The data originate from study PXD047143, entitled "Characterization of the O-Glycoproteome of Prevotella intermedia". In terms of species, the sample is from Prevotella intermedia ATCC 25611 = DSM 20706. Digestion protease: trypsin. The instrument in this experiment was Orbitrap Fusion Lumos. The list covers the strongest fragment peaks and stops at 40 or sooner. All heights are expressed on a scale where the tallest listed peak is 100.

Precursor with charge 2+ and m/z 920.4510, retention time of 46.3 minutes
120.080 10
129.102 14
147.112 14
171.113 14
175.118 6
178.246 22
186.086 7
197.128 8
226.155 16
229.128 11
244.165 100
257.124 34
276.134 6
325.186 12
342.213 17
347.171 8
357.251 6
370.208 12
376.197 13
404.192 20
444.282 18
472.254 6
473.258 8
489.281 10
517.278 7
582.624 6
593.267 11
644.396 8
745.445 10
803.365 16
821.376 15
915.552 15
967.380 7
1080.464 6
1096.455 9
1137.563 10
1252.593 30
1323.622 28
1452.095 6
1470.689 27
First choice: IGAGAFADC(cys)GLTSISIPK 90%
Mass error: -1.7 ppm | Measured neutral mass: 1838.887 Da | Order not fixed by the main ion series: I1-G2, A3-A5, G10-L11, S13-I14
Annotated peaks:
120.080 10 imm(F)
129.102 14 y(1)-H2O
147.112 14 y(1)
171.113 14 b(2)
175.118 6 n/a
178.246 22 n/a
186.086 7 internal GAG
197.128 8 n/a
226.155 16 y(2)-H2O
229.128 11 n/a
244.165 100 y(2)
257.124 34 internal GAGA
276.134 6 internal GAF
325.186 12 n/a
342.213 17 a(5)
347.171 8 internal AGAF
357.251 6 y(3)
370.208 12 b(5)
376.197 13 n/a
404.192 20 n/a
444.282 18 y(4)
472.254 6 n/a
473.258 8 n/a
489.281 10 a(6)
517.278 7 b(6)
582.624 6 n/a
593.267 11 n/a
644.396 8 y(6)
745.445 10 y(7)
803.365 16 n/a
821.376 15 n/a
915.552 15 y(9)
967.380 7 n/a
1080.464 6 n/a
1096.455 9 n/a
1137.563 10 y(10)
1252.593 30 y(11)
1323.622 28 y(12)
1452.095 6 n/a
1470.689 27 y(13)